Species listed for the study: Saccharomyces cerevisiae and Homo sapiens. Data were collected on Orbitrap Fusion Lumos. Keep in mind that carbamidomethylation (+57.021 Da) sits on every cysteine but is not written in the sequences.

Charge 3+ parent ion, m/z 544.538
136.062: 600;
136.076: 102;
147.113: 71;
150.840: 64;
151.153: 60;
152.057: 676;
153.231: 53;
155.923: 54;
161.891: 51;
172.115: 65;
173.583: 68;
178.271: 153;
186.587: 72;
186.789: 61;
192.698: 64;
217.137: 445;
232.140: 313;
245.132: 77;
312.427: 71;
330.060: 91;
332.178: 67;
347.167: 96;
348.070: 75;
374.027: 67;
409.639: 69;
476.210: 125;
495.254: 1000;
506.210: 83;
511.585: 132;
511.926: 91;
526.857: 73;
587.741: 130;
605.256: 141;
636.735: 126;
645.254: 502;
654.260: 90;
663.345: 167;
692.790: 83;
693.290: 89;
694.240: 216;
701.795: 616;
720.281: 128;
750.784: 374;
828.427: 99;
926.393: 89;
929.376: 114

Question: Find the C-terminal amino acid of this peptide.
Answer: Arginine, R.

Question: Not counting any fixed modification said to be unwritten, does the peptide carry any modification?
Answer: Yes. Present: phosphorylation on S6.

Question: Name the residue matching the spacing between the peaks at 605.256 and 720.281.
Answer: The separation is 115.025, consistent with aspartate (D) at residue mass 115.027.

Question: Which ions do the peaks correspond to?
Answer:
701.795  y12-H3PO4++
645.254  y11-H3PO4++
217.137  a2
750.784  y12++
232.140  y2
694.240  y11++
605.256  y5
587.741  y10-H3PO4++
720.281  y6
476.210  y4
929.376  b8-H3PO4
347.167  y3
245.132  b2
409.639  y7-NH3++

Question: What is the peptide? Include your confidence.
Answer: MLDRNS[Phospho]DDEEDGR (99%)

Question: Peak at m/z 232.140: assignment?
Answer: m/z 232.140: y2, the last 2 residues (GR), charge 1+.

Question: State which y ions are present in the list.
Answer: y2, y3, y4, y5, y6, y11 and y12.